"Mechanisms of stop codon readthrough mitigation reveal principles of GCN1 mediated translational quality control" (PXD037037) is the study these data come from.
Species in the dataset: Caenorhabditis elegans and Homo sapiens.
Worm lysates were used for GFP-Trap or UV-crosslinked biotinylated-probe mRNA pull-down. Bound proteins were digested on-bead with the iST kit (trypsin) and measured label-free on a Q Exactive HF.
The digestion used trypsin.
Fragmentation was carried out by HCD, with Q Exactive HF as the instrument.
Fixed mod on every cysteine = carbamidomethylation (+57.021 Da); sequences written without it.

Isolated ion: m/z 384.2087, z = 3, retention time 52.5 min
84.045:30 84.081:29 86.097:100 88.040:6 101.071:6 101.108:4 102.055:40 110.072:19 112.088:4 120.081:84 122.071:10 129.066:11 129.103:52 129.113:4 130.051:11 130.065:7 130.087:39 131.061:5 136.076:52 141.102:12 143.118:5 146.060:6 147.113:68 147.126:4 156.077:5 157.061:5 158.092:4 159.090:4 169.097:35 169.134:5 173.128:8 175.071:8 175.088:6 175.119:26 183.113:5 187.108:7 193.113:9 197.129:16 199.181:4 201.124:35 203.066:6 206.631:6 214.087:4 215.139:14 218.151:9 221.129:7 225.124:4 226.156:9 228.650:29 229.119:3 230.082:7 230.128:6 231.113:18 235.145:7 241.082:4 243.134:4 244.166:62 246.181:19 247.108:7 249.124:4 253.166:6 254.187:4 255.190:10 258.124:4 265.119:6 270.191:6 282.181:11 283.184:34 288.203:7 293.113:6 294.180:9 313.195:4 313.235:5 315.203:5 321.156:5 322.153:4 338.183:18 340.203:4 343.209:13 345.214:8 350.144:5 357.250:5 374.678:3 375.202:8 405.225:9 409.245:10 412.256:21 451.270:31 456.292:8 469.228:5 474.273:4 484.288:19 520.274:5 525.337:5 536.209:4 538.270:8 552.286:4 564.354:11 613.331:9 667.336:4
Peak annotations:
  147.113 y1 +K
  246.181 y2 +V
  409.245 y3 +Y
  667.336 y5 +EE
  270.191 b2 +LR
  193.113 b3(2+) +D
  484.288 b4 +V
  613.331 b5 +E
  129.103 y1-H2O
  130.087 y1-NH3
  520.274 y4-H2O
  253.166 b2-NH3
  456.292 a4
  84.045 imm. E-H2O
  84.081 imm. K-NH3
  86.097 imm. L/I
  88.040 imm. D
  101.108 imm. K
  102.055 imm. E
  112.088 imm. R-NH3
  129.113 imm. R
  136.076 imm. Y
Call: LRDVEEYVK, 99%
Molecular formula: C51H83N13O17 | Theoretical neutral mass: 1149.6030 Da | Mass error: +1.1 ppm | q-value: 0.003 | Organism: Caenorhabditis elegans | Measured neutral mass: 1149.604 Da | Residues the ladder does not order: L1-R2